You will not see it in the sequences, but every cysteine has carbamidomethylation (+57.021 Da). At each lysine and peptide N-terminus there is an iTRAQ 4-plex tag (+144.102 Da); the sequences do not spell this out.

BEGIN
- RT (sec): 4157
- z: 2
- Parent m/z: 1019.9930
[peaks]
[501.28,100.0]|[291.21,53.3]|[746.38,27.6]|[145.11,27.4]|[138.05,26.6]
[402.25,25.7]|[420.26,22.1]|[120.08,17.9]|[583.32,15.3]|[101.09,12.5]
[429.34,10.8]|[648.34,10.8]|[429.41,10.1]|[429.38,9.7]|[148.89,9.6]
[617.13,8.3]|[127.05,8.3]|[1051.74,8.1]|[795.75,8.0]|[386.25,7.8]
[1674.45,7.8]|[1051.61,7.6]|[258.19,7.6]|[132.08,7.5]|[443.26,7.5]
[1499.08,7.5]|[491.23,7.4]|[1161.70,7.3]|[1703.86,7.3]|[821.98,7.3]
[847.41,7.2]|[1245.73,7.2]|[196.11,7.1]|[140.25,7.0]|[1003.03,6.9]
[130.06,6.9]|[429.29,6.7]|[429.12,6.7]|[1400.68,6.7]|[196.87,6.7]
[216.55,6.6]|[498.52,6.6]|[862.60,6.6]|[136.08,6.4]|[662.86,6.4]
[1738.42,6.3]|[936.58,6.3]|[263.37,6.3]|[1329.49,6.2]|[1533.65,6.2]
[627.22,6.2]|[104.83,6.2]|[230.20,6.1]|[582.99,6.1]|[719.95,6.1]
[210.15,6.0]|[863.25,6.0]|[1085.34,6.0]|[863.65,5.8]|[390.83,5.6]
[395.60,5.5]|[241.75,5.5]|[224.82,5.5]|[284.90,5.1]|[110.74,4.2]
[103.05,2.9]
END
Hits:
* LQDFSDQLSDYYEK (prob. 99%)
Modified residues: only the fixed ones
Theoretical neutral mass: 2037.9775 Da
Precursor error: -3.0 ppm
Matched intensity: 46%
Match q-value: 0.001
Species: Homo sapiens
Measured neutral mass: 2037.971 Da
Order not shown by the fragments: S5-D10
Peak assignments: 120.08 immonium F, 136.08 immonium Y, 145.11 cleaved tag, 230.20 a1, 258.19 b1, 291.21 y1, 386.25 b2, 402.25 y2-H2O, 420.26 y2, 501.28 b3, 583.32 y3, 648.34 b4, 746.38 y4

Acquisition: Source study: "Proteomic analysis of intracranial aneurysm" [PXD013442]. The sample was sourced from Homo sapiens. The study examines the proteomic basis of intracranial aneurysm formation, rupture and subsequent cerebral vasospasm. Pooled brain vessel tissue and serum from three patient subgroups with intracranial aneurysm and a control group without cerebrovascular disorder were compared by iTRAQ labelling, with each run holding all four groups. Sample conditions: material: brain vessel tissue; groups in itraq mix: control and three intracranial aneurysm subgroups (pooled). Proteolytic enzyme: trypsin. MS instrument: LTQ Orbitrap | fragmentation: HCD.